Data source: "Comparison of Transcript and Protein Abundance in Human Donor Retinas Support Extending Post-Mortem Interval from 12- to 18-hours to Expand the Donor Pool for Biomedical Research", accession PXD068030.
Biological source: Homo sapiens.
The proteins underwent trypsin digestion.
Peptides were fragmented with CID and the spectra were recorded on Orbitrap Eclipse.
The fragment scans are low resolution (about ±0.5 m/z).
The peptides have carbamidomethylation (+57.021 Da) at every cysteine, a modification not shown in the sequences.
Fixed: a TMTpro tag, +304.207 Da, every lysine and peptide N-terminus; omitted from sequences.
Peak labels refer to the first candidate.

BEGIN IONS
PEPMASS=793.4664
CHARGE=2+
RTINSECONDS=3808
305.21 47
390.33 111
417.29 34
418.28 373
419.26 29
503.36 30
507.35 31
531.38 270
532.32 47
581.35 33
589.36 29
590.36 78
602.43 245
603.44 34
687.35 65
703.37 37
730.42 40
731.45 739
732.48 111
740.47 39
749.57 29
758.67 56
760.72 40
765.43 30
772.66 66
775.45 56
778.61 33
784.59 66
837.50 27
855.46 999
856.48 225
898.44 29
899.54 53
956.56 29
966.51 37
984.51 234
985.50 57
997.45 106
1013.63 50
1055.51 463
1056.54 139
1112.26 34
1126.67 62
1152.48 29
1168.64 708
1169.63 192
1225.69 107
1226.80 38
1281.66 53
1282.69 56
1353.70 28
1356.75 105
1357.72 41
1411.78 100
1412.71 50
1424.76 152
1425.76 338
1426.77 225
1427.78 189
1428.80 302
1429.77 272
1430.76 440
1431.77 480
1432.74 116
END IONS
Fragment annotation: 687.35 [y7], 855.46 [y9 +PA], 984.51 [y10 +E], 1055.51 [y11 +A], 1168.64 [y12 +L], 418.28 [b1 +L], 531.38 [b2 +L], 602.43 [b3 +A], 731.45 [b4 +E], 899.54 [b6 +PA], 956.56 [b7 +G], 1013.63 [b8 +G], 1126.67 [b9 +L], 1225.69 [b10 +V], 1282.69 [b11 +G], 1411.78 [b12 +E], 740.47 [y8-H2O], 837.50 [y9-H2O], 966.51 [y10-H2O], 390.33 [a1], 503.36 [a2], 703.37 [a4], 784.59 [prec-H2O++], 419.26 [b1 isotope], 532.32 [b2 isotope], 603.44 [b3 isotope], 732.48 [b4 isotope], 856.48 [y9 isotope], 985.50 [y10 isotope], 1056.54 [y11 isotope], 1169.63 [y12 isotope], 1226.80 [b10 isotope], 1412.71 [b12 isotope]
Top candidate: LLAEPAGGLVGER [0.99]
PTMs: only the fixed ones | Formula: C64[13C]7H121N17[15N]2O21 | Calculated monoisotopic mass: 1584.9160 Da | Share of listed intensity explained: 62% | Residues whose order the peaks leave open: P5-A6